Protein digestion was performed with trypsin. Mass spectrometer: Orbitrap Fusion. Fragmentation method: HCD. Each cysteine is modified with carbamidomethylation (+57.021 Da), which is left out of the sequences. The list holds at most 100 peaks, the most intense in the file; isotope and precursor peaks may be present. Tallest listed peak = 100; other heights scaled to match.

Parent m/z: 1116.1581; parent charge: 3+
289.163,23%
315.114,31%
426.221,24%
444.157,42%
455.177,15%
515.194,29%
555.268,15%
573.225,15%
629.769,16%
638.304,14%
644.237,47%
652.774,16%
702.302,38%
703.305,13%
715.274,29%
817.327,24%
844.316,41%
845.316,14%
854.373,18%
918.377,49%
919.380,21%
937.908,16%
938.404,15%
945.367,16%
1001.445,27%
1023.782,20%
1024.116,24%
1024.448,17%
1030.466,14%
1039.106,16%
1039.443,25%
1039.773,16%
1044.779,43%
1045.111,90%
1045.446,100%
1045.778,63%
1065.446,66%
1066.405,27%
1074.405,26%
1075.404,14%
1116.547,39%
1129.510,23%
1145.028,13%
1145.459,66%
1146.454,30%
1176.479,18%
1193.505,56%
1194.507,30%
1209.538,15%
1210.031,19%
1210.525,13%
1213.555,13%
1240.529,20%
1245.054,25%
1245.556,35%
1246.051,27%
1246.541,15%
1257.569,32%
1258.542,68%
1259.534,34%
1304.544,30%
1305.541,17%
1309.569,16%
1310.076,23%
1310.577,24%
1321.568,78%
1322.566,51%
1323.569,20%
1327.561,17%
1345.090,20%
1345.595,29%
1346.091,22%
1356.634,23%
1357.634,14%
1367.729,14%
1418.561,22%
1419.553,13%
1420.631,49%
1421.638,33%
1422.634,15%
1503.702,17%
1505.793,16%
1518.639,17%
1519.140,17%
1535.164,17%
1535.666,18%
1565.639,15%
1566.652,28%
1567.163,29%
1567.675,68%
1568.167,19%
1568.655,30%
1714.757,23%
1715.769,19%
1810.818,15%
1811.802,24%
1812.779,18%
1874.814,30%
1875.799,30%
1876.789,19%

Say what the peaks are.
289.163  y2
315.114  internal PGC
426.221  y3
444.157  internal PGCE
455.177  internal CFF
515.194  internal PGCEA
555.268  y4
638.304  y5-CH4SO
644.237  internal PGCEAE
652.774  y10-NH3++
702.302  y5
703.305  y5 isotope
817.327  y6
854.373  y7-CH4SO
918.377  y7
919.380  y7 isotope
937.908  y14++
938.404  y14++ isotope
1001.445  y8-CH4SO
1044.779  y26+++
1045.111  y26+++ isotope
1045.446  y26+++ 2nd isotope
1045.778  y26+++ 3rd isotope
1065.446  y8
1129.510  y9-CH4SO
1145.028  y18++
1176.479  y9-NH3
1193.505  y9
1194.507  y9 isotope
1209.538  y19++
1210.031  y19++ isotope
1210.525  y19++ 2nd isotope
1245.054  y20++
1245.556  y20++ isotope
1246.051  y20++ 2nd isotope
1246.541  y20++ 3rd isotope
1257.569  y10-CH4SO
1304.544  y10-NH3
1305.541  y10-NH3 isotope
1309.569  y21++
1310.076  y21++ isotope
1310.577  y21++ 2nd isotope
1321.568  y10
1322.566  y10 isotope
1323.569  y10 2nd isotope
1345.090  y22++
1345.595  y22++ isotope
1346.091  y22++ 2nd isotope
1356.634  y11-CH4SO
1357.634  y11-CH4SO isotope
1420.631  y11
1421.638  y11 isotope
1422.634  y11 2nd isotope
1503.702  y12-CH4SO
1566.652  y26++
1567.163  y26++ isotope
1567.675  y26++ 2nd isotope
1568.167  y26++ 3rd isotope
1714.757  y13
1715.769  y13 isotope
1874.814  y14

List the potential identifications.
LTPGCEAEAETEAICFFVQQFTDM[Oxidation]EHNR
P(correct): 99%